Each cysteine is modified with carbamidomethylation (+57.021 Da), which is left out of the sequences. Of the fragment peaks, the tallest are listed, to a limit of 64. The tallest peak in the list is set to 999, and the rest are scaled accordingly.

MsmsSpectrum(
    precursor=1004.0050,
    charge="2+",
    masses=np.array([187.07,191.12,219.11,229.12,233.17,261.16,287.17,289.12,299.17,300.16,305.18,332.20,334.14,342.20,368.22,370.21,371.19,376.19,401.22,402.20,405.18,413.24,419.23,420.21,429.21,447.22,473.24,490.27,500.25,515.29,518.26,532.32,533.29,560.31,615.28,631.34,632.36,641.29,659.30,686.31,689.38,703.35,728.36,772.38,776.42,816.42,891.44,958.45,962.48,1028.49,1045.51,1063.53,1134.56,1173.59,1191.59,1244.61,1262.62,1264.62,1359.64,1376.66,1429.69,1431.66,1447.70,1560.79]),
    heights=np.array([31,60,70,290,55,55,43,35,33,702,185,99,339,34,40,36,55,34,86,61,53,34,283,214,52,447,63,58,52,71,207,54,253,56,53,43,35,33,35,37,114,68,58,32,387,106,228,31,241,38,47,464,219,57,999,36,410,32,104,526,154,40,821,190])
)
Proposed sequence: IDAFIANAGATADSGVIDGTK (very high)
Modifications: none | Chemical formula: C86H139N23O32 | Share of listed intensity explained: 88% | Cleavages seen: 17 of 20 | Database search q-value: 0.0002 | From protein: L-xylulose reductase (BJF96_g3324, A0A2J8C9H0) | Protein's organism: Verticillium dahliae
Fragment ions: 187.07 [internal DA], 191.12 [internal AF-CO], 219.11 [internal AF], 229.12 [b2], 233.17 [internal FI-CO], 261.16 [internal FI], 287.17 [y3-H2O], 299.17 [internal IAN], 300.16 [b3], 305.18 [y3], 332.20 [internal AFI], 334.14 [internal DAF], 370.21 [internal IANA], 402.20 [y4-H2O], 419.23 [a4], 420.21 [y4], 429.21 [b4-H2O], 447.22 [b4], 515.29 [y5-H2O], 532.32 [a5], 533.29 [y5], 560.31 [b5], 631.34 [b6], 632.36 [y6], 689.38 [y7], 728.36 [b7-NH3], 772.38 [y17-NH3^2], 776.42 [y8], 816.42 [b8], 891.44 [y9], 962.48 [y10], 1045.51 [y11-H2O], 1063.53 [y11], 1134.56 [y12], 1191.59 [y13], 1244.61 [y14-H2O], 1262.62 [y14], 1359.64 [y15-NH3], 1376.66 [y15], 1429.69 [y16-H2O], 1447.70 [y16], 1560.79 [y17]

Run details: The sample originates from Verticillium dahliae JR2. The sample: strain: JR2; material: mycelium; medium: potato dextrose medium; time: 72 h growth; extract: GFP-Trap affinity pull-down. The enzyme used for digestion was trypsin. Instrument | Q Exactive HF. Multiply charged fragments may be listed at their singly charged m/z, since the data were charge-deconvoluted.